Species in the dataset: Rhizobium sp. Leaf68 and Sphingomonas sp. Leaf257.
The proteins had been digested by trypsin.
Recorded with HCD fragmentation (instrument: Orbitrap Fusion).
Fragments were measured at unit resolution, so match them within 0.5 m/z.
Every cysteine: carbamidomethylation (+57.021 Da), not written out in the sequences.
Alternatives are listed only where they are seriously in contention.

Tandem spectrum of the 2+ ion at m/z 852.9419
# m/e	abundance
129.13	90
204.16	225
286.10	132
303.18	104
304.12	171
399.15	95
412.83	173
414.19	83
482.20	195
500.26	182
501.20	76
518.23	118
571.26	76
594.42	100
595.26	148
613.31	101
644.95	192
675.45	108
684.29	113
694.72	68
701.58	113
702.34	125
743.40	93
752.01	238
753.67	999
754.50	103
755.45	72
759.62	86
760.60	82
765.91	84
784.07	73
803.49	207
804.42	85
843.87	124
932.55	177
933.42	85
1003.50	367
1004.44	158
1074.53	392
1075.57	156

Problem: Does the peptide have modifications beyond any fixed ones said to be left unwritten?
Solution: The answer is no.

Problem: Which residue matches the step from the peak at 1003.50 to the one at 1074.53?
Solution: Subtraction gives 71.03, which matches the residue mass of alanine (A) (71.04).

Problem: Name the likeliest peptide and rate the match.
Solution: SDTLTLAAETRDQVGK 99%

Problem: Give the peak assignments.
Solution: 129.13 y1-H2O | 204.16 y2 | 286.10 b3-H2O | 303.18 y3 | 304.12 b3 | 399.15 b4-H2O | 414.19 y4-NH3 | 500.26 b5-H2O | 518.23 b5 | 571.26 b11-H2O^2 | 594.42 y11^2 | 613.31 b6-H2O | 644.95 y12^2 | 684.29 b7-H2O or y6-H2O | 701.58 y13^2 | 702.34 y6 or b7 | 752.01 y14^2 | 803.49 y7 | 804.42 y7 isotope | 843.87 precursor-H2O^2 | 932.55 y8 | 933.42 y8 isotope | 1003.50 y9 | 1004.44 y9 isotope | 1074.53 y10 | 1075.57 y10 isotope

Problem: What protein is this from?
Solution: Large ribosomal subunit protein bL25 (rplY, A0A147IXA3, Sphingomonas sanguinis), residues 2 to 17.

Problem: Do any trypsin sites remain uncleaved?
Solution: 1 missed: after R11.